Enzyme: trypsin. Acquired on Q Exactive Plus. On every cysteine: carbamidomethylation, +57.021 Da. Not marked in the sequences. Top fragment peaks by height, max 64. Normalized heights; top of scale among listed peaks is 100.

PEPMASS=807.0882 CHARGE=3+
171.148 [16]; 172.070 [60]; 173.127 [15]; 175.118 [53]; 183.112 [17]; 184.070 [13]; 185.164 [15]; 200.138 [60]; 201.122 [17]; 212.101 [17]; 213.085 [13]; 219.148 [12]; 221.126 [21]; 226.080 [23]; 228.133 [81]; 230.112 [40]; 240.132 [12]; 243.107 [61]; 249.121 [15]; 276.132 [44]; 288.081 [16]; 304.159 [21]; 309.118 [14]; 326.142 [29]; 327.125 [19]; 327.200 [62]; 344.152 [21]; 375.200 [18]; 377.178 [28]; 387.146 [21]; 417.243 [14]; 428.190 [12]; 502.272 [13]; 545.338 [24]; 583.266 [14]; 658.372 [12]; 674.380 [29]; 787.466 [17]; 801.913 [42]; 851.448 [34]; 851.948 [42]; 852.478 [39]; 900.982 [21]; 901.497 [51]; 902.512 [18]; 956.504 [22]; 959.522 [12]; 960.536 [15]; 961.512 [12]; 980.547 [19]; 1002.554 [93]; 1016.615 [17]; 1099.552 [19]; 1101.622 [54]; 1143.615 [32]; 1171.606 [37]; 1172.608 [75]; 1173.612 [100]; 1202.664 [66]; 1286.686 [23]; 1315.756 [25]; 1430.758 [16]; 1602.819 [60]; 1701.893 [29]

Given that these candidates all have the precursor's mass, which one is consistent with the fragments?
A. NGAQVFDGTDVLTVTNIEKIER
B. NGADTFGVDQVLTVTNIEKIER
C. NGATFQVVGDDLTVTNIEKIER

C, peptide NGATFQVVGDDLTVTNIEKIER.

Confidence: confident, 99%
Marked peaks: 175.118: y1, 304.159: y2, 417.243: y3, 545.338: y4, 674.380: y5, 787.466: y6, 901.497: y7, 1002.554: y8, 1101.622: y9, 1202.664: y10, 1315.756: y11, 658.372: y11++, 1430.758: y12, 1602.819: y14, 801.913: y14++, 1701.893: y15, 851.448: y15++, 900.982: y16++, 172.070: b2, 243.107: b3, 344.152: b4, 956.504: y17-NH3++, 226.080: b3-NH3, 326.142: b4-H2O, 327.125: b4-NH3, 173.127: int. TV-CO, 183.112: int. TV-H2O, 200.138: int. QV-CO, 201.122: int. TV, 212.101: int. GAT-H2O, 221.126: int. TF-CO, 228.133: int. QV, 230.112: int. GAT, 249.121: int. TF, 276.132: int. FQ, 288.081: int. GDD, 327.200: int. QVV, 375.200: int. FQV, 377.178: int. TFQ, 387.146: int. VGDD, 851.948: y15++ M+1